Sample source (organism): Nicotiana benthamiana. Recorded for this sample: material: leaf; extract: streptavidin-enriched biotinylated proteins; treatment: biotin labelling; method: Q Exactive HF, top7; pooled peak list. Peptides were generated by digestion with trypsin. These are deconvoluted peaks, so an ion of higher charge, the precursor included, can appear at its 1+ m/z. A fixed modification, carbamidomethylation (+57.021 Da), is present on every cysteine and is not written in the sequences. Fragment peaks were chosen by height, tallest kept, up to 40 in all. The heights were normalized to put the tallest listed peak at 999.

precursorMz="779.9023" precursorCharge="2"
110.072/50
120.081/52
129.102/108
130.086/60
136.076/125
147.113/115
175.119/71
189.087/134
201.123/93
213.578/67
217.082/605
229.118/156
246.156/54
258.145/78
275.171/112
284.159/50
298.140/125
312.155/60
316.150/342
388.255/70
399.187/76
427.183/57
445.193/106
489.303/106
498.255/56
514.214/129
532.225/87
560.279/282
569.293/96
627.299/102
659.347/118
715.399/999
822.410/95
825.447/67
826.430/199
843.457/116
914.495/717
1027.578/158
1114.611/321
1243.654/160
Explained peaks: 147.11 = y1, 275.17 = y2, 388.26 = y3, 489.30 = y4, 715.40 = y6, 843.46 = y7, 914.50 = y8, 1027.58 = y9, 1114.61 = y10, 1243.65 = y11, 217.08 = b2, 316.15 = b3, 445.19 = b4, 532.23 = b5, 129.10 = y1-H2O, 130.09 = y1-NH3, 258.15 = y2-NH3, 825.45 = y7-H2O, 826.43 = y7-NH3, 298.14 = b3-H2O, 427.18 = b4-H2O, 514.21 = b5-H2O, 627.30 = b6-H2O, 189.09 = a2, 201.12 = SI internal, 229.12 = EV internal, 569.29 = PETIQ internal
Leading candidate: SEVESIAQPETIQK
Conf.: 99%
Mods: none
Precursor mass error: +0.9 ppm
Intensity explained: 82%
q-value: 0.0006
Neutral mass: 1557.790 Da
Order taken from the database: S1-E2, P9-E10